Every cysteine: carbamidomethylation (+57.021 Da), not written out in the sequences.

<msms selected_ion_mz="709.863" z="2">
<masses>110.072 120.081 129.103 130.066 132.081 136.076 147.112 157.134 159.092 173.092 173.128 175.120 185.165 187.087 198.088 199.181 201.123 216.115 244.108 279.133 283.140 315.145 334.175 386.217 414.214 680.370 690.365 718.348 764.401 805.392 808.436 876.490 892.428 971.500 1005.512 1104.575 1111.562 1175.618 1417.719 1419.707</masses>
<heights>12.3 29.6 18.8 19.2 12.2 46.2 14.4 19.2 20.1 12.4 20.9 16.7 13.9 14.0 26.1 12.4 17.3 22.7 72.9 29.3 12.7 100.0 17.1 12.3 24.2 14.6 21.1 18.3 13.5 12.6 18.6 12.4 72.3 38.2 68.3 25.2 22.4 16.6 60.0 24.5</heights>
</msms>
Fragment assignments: y1 = 147.112; y6 = 690.365; y7 = 805.392; y8 = 892.428; y9 = 1005.512; y10 = 1104.575; y11 = 1175.618; b2 = 244.108; b3 = 315.145; b4 = 414.214; y1-H2O = 129.103; a2 = 216.115; a4 = 386.217; internal IS-CO = 173.128; internal IS = 201.123; imm. W = 159.092
First choice: GWAVISDVDDTIK, probability 0.99
Modified residues: none; Intensity explained: 51%; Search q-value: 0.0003; Taxon: Sordaria macrospora; Order taken from the database: G1-W2, V8-I12

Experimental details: The specimen is from Sordaria macrospora. The digest was prepared with trypsin. The experiment used Q Exactive HF as its mass spectrometer. Fragment peaks have been charge-reduced to 1+ wherever their charge could be determined.